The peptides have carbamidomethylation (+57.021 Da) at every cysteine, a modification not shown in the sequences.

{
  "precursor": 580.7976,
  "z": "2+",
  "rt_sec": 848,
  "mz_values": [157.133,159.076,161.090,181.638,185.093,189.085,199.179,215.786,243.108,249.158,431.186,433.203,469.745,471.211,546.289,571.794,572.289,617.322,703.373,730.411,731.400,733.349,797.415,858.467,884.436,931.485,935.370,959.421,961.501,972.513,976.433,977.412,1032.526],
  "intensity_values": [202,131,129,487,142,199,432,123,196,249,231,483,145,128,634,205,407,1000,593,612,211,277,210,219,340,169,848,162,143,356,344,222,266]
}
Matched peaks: y(4) = 433.203, y(5) = 546.289, y(6) = 617.322, y(7) = 730.411, y(8) = 858.467, y(9) = 972.513, b(2) = 189.085, b(4) = 431.186, a(2) = 161.090, precursor-H2O^2+ = 571.794, precursor-NH3^2+ = 572.289, int(NQ) = 243.108
Best hit: TSNQIALGNDK - 99%
Mods: none
Mass error: -2.3 ppm
Matched intensity: 45%
Bond coverage: 6 of 10
Species: Saccharomyces cerevisiae
Measured neutral mass: 1159.581 Da
Order taken from the database: T1-S2, G8-K11

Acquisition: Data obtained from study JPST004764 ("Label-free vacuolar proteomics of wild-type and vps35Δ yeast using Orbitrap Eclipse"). The sample analysed here came from Saccharomyces cerevisiae. The enzyme used for digestion was trypsin. Precursors were fragmented using HCD; instrument: Orbitrap Eclipse.